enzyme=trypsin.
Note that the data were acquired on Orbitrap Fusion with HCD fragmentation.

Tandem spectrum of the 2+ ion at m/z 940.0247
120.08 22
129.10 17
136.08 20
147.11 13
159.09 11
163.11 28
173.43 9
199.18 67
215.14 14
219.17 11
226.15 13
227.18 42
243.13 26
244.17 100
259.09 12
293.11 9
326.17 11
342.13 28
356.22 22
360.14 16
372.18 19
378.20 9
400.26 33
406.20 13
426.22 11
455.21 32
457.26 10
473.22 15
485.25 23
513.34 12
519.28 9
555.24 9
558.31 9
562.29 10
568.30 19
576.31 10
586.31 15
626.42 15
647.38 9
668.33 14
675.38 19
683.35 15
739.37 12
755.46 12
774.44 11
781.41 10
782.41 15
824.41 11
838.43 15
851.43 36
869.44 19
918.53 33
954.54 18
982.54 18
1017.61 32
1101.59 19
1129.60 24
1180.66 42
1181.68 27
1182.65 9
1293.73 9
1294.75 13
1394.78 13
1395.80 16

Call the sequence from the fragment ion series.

Precursor (2+) at m/z 940.0247: neutral mass 1878.035 Da.

y ions, from the C-terminus, starting at water plus a proton (19.018):
y1 147.11: +128.09 = K
y2 244.17: +97.06 = P
y ion 400.26: +156.09 = a gap that may be R, or G + V (this step gives no order)
y ion 513.34: +113.08 = L/I
y ion 626.42: +113.08 = L/I
y ion 755.46: +129.04 = E
y ion 918.53: +163.07 = Y
y ion 1017.61: +99.08 = V
y ion 1180.66: +163.05 = Y
y ion 1293.73: +113.07 = L/I
y ion 1394.78: +101.05 = T
Subtracting the last y ion from MH+: 484.26 = a gap (residues unknown)

In the b series, reading runs from the N-terminus and begins at a proton (1.007):
b2 227.18: +226.17 = a mass that would fit L/I + L/I
b3 356.22: +129.04 = E
b5 586.31: +230.09 = a gap that may be E + T, or M + V (this step gives no order)

Given the precursor mass, the b ion at 356.22 and the y ion at 1394.78 break bonds that are 129.05 apart: E

These steps get as far as [gap 226.17]EETLYVYELL[gap 156.09]PK, leaving the gaps open. Read L as L or I.

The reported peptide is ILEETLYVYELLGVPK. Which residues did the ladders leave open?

226.17 Da is IL, whose residues add up to 226.168.
156.09 Da is GV, whose residues add up to 156.090.
The peptide's calculated mass is 1878.039 Da.

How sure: 99%
Fragment matches: [(129.10, "y1-H2O"), (136.08, "Y immonium"), (147.11, "y1"), (199.18, "a2"), (215.14, "internal-TL"), (226.15, "y2-H2O"), (227.18, "b2"), (243.13, "internal-LE"), (244.17, "y2"), (259.09, "internal-EE"), (293.11, "internal-YE"), (342.13, "internal-EET-H2O"), (356.22, "b3"), (360.14, "internal-EET"), (372.18, "internal-LEE"), (378.20, "internal-TLY"), (400.26, "y4"), (406.20, "internal-YEL"), (473.22, "internal-LEET"), (513.34, "y5"), (519.28, "internal-YELL"), (555.24, "internal-YVYE"), (568.30, "b5-H2O"), (586.31, "b5"), (626.42, "y6"), (647.38, "y11(2+)"), (755.46, "y7"), (918.53, "y8"), (1017.61, "y9"), (1180.66, "y10"), (1293.73, "y11"), (1394.78, "y12")]